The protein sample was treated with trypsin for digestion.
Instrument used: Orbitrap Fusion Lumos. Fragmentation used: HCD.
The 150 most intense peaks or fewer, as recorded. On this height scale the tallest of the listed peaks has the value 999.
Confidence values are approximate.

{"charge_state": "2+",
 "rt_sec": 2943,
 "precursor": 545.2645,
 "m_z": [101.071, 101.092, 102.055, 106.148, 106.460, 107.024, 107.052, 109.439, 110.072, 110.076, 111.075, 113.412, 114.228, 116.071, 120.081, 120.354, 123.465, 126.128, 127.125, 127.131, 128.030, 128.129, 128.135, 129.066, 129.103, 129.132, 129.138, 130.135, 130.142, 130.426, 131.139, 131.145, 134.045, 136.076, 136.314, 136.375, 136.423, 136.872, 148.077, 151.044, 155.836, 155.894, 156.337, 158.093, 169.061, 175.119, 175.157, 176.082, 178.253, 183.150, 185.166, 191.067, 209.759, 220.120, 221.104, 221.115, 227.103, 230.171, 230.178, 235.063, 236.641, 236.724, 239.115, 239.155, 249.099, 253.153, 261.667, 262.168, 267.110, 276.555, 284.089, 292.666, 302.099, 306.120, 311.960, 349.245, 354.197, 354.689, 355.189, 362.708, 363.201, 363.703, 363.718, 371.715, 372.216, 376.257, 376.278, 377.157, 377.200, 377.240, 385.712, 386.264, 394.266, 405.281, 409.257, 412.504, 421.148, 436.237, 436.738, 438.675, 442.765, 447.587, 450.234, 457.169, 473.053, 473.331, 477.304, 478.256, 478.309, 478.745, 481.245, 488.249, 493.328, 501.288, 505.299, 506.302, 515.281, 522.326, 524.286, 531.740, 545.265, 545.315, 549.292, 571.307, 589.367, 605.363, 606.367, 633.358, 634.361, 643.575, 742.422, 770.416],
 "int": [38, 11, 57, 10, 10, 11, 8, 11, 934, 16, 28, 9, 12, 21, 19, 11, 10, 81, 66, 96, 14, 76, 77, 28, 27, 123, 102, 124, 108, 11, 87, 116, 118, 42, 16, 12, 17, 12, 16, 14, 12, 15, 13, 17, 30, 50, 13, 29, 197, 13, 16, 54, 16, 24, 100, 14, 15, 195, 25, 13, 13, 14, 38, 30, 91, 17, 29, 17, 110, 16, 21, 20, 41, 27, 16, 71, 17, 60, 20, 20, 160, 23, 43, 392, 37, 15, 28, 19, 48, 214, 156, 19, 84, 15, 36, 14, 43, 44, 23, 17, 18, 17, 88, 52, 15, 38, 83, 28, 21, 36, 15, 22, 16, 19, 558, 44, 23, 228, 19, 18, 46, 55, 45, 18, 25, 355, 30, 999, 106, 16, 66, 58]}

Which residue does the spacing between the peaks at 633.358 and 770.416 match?
gap=137.058; residue=histidine (H); residue mass=137.059

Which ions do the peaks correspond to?
Imm-Q at 101.071, Imm-E at 102.055, Imm-H at 110.072, Imm-H isotope at 111.075, Imm-F at 120.081, tag reporter at 126.128, tag reporter at 127.125, tag reporter at 127.131, tag reporter at 128.129, tag reporter at 128.135, tag reporter at 129.132, tag reporter at 129.138, tag reporter at 130.135, tag reporter at 130.142, tag reporter at 131.139, tag reporter at 131.145, y1 at 134.045, y2 at 191.067, intact tag at 230.171, internal HE-CO at 239.115, internal HE-H2O at 249.099, internal HE at 267.110, y3-H2O at 302.099, a1 at 349.245, b4-NH3++ at 377.200, b1 at 377.240, b4++ at 385.712, b5++ at 450.234, y4 at 457.169, a2 at 477.304, a2 isotope at 478.309, b6++ at 478.745, b2 at 505.299, b2 isotope at 506.302, prec++ at 545.265, a3 at 605.363, a3 isotope at 606.367, b3 at 633.358, b3 isotope at 634.361, a4 at 742.422, b4 at 770.416

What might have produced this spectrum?
[TMT6plex]-FQQHEGD
Estimated confidence: 90%

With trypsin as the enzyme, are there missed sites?
No site was missed.